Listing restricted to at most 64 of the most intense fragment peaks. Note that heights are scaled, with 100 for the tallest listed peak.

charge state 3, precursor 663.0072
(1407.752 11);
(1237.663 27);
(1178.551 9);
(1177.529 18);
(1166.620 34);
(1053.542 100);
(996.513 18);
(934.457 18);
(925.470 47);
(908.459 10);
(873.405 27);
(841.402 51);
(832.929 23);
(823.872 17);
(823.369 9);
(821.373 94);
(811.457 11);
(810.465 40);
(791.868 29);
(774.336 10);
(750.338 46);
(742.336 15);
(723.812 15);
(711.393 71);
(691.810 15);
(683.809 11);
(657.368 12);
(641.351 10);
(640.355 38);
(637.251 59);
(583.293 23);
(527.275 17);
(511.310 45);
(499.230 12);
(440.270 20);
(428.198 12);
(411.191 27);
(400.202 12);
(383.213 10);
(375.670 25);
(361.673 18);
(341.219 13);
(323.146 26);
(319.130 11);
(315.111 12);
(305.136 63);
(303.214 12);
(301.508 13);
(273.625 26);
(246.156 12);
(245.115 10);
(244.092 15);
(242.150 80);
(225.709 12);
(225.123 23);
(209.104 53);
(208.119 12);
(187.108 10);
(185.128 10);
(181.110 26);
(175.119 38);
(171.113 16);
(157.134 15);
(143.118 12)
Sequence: HANPC(cam)GIAIGADVAEAHRK - high, 99%
Modifications: carbamidomethylation on C5; Formula: C83H135N29O26S; Calculated monoisotopic mass: 1985.9854 Da; Cleavages seen: 15 of 18; Source protein: Bifunctional purine biosynthesis protein PurH (purH, A0ABY6IB58); Protein positions: 282-300; Species: Streptomyces peucetius; Order not fixed by the main ion series: H1-A2, P4-C5, R18-K19
Peaks accounted for:
143.12,internal-GI-CO
157.13,internal-IA-CO
171.11,internal-GI
181.11,a2
185.13,internal-IA
209.10,b2
242.15,internal-GIA
244.09,internal-GAD
303.21,y2
305.14,b3-H2O
315.11,internal-PC(cam)G
319.13,b6++
323.15,b3
375.67,b7++
411.19,b8++
428.20,internal-PC(cam)GI
440.27,y3
499.23,internal-PC(cam)GIA
511.31,y4
527.28,y10++
637.25,b6
640.36,y5
711.39,y6
750.34,b7
810.47,y7
821.37,b8
832.93,y16++
908.46,y8-NH3
925.47,y8
934.46,b9
996.51,y9
1053.54,y10
1166.62,y11
1177.53,b12
1237.66,y12
1407.75,y14

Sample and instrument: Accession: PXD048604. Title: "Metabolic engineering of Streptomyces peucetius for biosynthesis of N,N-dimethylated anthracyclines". This one is from Streptomyces peucetius subsp. caesius. Digestion enzyme: trypsin. Measured on Q Exactive HF (HCD).